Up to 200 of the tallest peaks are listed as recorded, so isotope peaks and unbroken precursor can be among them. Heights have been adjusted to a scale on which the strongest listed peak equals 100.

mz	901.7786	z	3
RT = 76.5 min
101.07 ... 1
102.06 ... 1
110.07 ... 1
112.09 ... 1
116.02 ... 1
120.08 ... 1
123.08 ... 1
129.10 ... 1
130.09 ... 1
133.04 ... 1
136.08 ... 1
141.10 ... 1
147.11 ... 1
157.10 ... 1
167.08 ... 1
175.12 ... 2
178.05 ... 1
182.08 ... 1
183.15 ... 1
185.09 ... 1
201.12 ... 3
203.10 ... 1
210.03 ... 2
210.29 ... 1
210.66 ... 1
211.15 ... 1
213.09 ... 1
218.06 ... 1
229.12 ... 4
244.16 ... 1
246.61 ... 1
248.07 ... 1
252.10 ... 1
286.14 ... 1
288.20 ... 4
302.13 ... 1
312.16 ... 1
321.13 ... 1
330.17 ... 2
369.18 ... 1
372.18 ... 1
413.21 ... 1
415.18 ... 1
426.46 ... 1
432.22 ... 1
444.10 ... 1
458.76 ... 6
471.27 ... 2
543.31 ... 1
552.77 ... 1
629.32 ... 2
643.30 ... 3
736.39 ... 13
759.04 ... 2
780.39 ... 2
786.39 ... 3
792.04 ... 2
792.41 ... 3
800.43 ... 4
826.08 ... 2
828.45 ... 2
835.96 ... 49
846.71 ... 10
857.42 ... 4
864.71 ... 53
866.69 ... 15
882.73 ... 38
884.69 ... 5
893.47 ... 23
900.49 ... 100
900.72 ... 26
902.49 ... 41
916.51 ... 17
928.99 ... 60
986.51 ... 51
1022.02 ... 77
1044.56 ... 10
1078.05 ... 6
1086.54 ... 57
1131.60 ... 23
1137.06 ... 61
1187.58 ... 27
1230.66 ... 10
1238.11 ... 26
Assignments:
mz,ion
1022.02,y20^2
1137.06,y22^2
928.99,y18^2
1086.54,y21^2
986.51,y19^2
835.96,y16^2
1187.58,y23^2
1238.11,y24^2
893.47,y17^2
916.51,y8
736.39,y14^2
458.76,y8^2
800.43,y15^2
229.12,b2
201.12,a2
175.12,y1
828.45,y7-17
330.17,b3
543.31,y4-18
413.21,b4-18
185.09,internal-TT-18
203.10,internal-TT
312.16,b3-18
302.13,internal-TEA
101.07,imm(Q)
112.09,imm(R-17)
102.06,imm(E)
Potential peptides:
1. VETTTEADADAKAVQAADAGRAW[Oxidation]LAR [moderate, 65%]

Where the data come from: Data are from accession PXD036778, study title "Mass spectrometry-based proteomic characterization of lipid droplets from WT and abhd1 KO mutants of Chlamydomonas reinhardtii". Species sampled: Chlamydomonas reinhardtii. Sample details: material: isolated lipid droplets; treatment: nitrogen starvation; genotype: abhd1-1 knockout. The digest was prepared with trypsin. Instrument for these spectra: Q Exactive HF.